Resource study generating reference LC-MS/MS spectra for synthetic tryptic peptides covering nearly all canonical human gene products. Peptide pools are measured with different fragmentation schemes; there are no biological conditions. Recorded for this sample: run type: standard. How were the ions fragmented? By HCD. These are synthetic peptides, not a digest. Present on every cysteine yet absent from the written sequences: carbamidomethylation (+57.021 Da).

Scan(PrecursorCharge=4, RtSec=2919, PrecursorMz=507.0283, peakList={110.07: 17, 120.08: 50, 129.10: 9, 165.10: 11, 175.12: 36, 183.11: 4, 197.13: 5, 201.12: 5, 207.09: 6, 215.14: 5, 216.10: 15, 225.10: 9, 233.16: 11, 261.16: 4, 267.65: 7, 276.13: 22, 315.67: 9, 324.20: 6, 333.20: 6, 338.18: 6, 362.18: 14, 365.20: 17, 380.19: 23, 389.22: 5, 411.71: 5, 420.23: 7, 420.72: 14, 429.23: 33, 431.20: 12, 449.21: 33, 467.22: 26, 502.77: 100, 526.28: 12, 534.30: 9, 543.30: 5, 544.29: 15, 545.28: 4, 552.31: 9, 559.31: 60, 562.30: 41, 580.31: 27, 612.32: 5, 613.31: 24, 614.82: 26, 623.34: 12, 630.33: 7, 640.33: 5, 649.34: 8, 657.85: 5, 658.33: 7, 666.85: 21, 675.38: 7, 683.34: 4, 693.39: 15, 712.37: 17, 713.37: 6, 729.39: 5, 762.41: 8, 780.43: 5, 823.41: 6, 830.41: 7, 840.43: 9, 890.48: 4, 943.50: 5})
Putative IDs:
1. ELHSLISQLFQVSPRDR	0.99
Modifications: none
Elemental formula: C89H145N27O27
Precursor error: +1.9 ppm
Explained intensity: 86%
Neutral mass: 2024.084 Da
Order not shown by the fragments: E1-H3, P14-D16
Fragment matches:
ion	m/z
y8++	502.77
y9++	559.31
immonium F	120.08
b5-H2O	562.30
y1	175.12
y7++	429.23
b4-H2O	449.21
b5	580.31
y10-NH3++	614.82
b4	467.22
y5-NH3	613.31
b3	380.19
internal-FQ	276.13
y11++	666.85
y6-NH3	712.37
immonium H	110.07
y6++	365.20
internal-SQ	216.10
b6	693.39
y7-NH3++	420.72
b3-H2O	362.18
y10++	623.34
y4-NH3	526.28
internal-LF-CO	233.16
y5++	315.67
a5	552.31
y7-NH3	840.43
internal-HS	225.10
b7-H2O	762.41
y7-H2O++	420.23
y5	630.33
y11-NH3++	658.33
b6-H2O	675.38
internal-HS-H2O	207.09
internal-LHS	338.18
internal-QLF	389.22
b7	780.43
a2	215.14
y5-H2O	612.32
y4	543.30
internal-SL	201.12
y11-H2O++	657.85
b8-H2O	890.48
internal-LF	261.16
internal-SL-H2O	183.11